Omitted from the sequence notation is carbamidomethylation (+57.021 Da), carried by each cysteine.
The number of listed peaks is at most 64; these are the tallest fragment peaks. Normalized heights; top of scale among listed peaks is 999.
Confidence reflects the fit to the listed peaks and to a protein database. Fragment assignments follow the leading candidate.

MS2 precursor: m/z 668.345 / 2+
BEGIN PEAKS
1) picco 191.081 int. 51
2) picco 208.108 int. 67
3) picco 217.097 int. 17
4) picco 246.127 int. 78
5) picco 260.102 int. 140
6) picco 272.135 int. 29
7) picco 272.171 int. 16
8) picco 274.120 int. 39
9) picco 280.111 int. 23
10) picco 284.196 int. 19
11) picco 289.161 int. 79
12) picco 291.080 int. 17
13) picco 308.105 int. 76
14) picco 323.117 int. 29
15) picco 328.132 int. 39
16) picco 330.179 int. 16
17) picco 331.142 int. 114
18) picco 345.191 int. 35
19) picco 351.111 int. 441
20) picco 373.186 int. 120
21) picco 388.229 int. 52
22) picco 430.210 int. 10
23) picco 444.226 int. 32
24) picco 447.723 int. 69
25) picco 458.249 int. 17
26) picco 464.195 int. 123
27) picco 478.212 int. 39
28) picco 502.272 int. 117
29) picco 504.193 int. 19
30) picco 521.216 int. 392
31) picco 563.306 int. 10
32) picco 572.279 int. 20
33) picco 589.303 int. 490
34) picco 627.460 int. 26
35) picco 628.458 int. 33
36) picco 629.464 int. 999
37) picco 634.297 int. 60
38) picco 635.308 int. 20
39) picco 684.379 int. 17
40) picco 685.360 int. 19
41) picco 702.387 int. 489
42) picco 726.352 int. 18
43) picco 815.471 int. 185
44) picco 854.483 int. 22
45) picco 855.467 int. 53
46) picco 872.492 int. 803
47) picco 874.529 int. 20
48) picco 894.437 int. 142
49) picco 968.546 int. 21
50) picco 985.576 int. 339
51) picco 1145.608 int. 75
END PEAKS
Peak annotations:
* 289.161 = y_2
* 388.229 = y_3
* 502.272 = y_4
* 589.303 = y_5
* 702.387 = y_6
* 815.471 = y_7
* 872.492 = y_8
* 985.576 = y_9
* 1145.608 = y_10
* 191.081 = b_1
* 351.111 = b_2
* 464.195 = b_3
* 521.216 = b_4
* 634.297 = b_5
* 272.135 = y_2-NH3
* 572.279 = y_5-NH3
* 684.379 = y_6-H2O
* 685.360 = y_6-NH3
* 854.483 = y_8-H2O
* 855.467 = y_8-NH3
* 968.546 = y_9-NH3
* 323.117 = a_2
* 246.127 = int. CL-CO
* 274.120 = int. CL
* 284.196 = int. LGL
* 331.142 = int. CLG
* 444.226 = int. CLGL
Matches:
1. (carb)-FCLGLLSNVNR (confidence 0.99)
Calculated monoisotopic mass: 1334.6765 Da | Explained intensity: 68% | Cleavages seen: 9 of 10

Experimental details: The sample material stems from Homo sapiens. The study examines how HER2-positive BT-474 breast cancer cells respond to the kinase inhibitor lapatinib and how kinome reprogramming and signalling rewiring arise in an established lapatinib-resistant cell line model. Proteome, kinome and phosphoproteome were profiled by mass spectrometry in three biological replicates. Sample details: strain: BT-474; material: cultured breast cancer cells; extract: full proteome, hydrophilic strong anion exchange fractionation; fraction: 2. Proteolysis was carried out with trypsin. These are HCD spectra.